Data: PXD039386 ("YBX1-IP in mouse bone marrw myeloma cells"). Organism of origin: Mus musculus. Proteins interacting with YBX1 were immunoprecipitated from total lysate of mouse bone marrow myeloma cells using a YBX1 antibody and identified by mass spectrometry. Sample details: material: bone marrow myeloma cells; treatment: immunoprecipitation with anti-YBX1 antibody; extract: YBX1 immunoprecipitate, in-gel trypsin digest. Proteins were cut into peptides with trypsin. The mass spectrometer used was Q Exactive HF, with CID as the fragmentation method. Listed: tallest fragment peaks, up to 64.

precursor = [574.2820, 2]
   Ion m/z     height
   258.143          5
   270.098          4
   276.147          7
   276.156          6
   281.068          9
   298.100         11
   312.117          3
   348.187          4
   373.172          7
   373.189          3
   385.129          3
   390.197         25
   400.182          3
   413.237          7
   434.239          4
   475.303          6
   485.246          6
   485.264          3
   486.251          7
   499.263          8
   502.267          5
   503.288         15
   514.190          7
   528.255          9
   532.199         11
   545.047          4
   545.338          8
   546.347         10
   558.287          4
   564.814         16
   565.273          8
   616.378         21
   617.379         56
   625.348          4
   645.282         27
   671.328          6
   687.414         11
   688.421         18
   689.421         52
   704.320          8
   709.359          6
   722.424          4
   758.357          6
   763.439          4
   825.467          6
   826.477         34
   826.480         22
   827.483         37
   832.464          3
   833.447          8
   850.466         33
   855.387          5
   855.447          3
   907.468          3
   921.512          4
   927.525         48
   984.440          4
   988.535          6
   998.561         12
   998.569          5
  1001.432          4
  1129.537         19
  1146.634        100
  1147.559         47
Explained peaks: y(2) at 276.156, y(3) at 390.197, y(4) at 503.288, y(5) at 616.378, y(6) at 763.439, y(7) at 850.466, b(2) at 298.100, b(3) at 385.129, b(4) at 532.199, b(5) at 645.282, b(6) at 758.357, b(8) at 1001.432, y(2)-18 at 258.143, y(3)-17 at 373.172, y(4)-18 at 485.264, y(4)-17 at 486.251, y(7)-18 at 832.464, y(7)-17 at 833.447, b(4)-18 at 514.190, b(7)-17 at 855.387, b(8)-17 at 984.440, a(2) at 270.098, prec-18^2 at 565.273, prec at 1147.559
Assignment: C(+57.02)HSFIINEK
Match probability: 99%
Mods: carbamidomethylation on C1
Chemical formula: C50H78N14O15S
Backbone bonds with an ion: 7 of 8
Protein match: Eukaryotic translation initiation factor 3 subunit C (Eif3c, Q8R1B4)
Position in protein: 750-758
Protein's organism: Mus musculus
Observed mass: 1146.549 Da
Cleavage: one end was not made by the enzyme
Order taken from the database: C1-H2